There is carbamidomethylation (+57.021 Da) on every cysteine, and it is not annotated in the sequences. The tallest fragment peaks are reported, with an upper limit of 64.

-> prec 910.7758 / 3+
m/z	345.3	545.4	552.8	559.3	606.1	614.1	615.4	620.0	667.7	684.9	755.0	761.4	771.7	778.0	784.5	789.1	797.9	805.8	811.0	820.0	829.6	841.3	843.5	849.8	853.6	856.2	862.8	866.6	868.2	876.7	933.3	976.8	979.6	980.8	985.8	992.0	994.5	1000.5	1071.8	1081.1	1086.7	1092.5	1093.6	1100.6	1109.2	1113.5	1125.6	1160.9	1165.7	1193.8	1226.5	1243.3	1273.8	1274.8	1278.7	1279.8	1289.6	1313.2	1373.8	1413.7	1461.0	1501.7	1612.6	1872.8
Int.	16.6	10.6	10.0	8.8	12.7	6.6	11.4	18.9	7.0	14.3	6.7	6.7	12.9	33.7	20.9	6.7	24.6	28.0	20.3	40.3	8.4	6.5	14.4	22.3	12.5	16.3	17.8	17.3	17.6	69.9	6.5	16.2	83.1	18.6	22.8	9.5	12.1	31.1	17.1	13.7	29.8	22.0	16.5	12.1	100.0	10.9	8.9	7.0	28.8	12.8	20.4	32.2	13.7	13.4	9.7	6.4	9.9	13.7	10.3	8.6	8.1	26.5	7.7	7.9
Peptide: ALSEIGCHMNIFQHLAFSDVDVAR (prob. 0.99)
Elemental formula: C119H184N34O36S2
Mass error: +0.1 ppm
Matched intensity: 58%
Source protein: Plasma kallikrein (KLKB1, P03952)
Taxon: Homo sapiens
Peptide ends: one end was not made by the enzyme
Order not fixed by the main ion series: A1-L2, S3-E4, G6-C7, H8-M9, A16-F17, S18-D19, V20-D21
Peak identities: 345.3 = y3, 559.3 = y5, 614.1 = b11 2+, 615.4 = y11 2+, 667.7 = y17 3+, 761.4 = y7, 811.0 = b14-H2O 2+, 820.0 = b14 2+, 866.6 = y15 2+, 868.2 = b8 or b15-NH3 2+, 876.7 = b15 2+, 979.6 = y9, 985.8 = b17 2+, 1000.5 = y17 2+, 1086.7 = b19 2+, 1092.5 = y10, 1093.6 = y10 13C, 1109.2 = y19 2+, 1113.5 = b10, 1165.7 = y20 2+, 1193.8 = b21 2+, 1226.5 = b11, 1243.3 = b22 2+, 1273.8 = y22 2+, 1278.7 = b23 2+, 1373.8 = b12, 1501.7 = b13

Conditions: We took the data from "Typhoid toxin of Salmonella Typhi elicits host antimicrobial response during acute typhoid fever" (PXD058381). Organism of origin: Homo sapiens. The sample: material: blood plasma, immunodepleted of 14 abundant proteins. Digestion was done with trypsin. Acquisition details: instrument LTQ Orbitrap Elite, fragmentation CID. Low-resolution MS/MS; allow 0.5 m/z on fragment masses.